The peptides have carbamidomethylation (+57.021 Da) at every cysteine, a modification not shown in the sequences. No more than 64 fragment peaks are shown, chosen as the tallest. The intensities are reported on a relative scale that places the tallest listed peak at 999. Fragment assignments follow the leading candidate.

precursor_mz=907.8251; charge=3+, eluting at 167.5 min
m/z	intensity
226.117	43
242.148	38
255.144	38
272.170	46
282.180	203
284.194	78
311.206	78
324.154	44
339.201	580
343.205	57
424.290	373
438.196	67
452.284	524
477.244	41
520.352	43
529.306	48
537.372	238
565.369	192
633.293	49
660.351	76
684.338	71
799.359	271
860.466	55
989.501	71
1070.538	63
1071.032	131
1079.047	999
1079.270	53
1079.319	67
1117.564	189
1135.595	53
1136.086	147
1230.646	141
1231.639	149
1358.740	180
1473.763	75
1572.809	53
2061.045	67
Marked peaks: 272.170 y2 +PR, 343.205 y3 +A, 529.306 y5 +SV, 660.351 y6 +M, 860.466 y8 +SL, 989.501 y9 +E, 1117.564 y10 +Q, 1230.646 y11 +L, 1358.740 y12 +K, 1473.763 y13 +D, 1079.047 y19^2+, 1135.595 y20^2+ +L, 282.180 b3 +PAL, 339.201 b4 +G, 452.284 b5 +I, 565.369 b6 +L, 255.144 y2-NH3, 1070.538 y19-NH3^2+, 311.206 a4, 424.290 a5, 537.372 a6, 242.148 internal-LQ, 284.194 internal-LGI, 324.154 internal-PPE, 438.196 internal-PPEN, 1071.032 y19-NH3^2+ isotope, 1231.639 y11 isotope
Candidate sequences:
1. PALGILPPENFVDKLQESLMSVAPR	99%
PTMs: none
Elemental formula: C123H201N31O36S
Precursor error: -1.3 ppm
Matched intensity: 84%
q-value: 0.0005
From protein: 4-aminobutyrate aminotransferase, mitochondrial (Abat, P61922)
Measured neutral mass: 2720.453 Da
Order not fixed by the main ion series: P1-L3, P7-V12, S18-L19, S21-V22, P24-R25

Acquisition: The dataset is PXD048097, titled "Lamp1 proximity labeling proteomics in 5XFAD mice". Sample origin: Mus musculus. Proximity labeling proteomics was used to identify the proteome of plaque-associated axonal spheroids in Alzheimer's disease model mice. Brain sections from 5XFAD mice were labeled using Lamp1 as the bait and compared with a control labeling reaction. Peptides were produced with trypsin as the protease. Instrument: Q Exactive (fragmentation by HCD).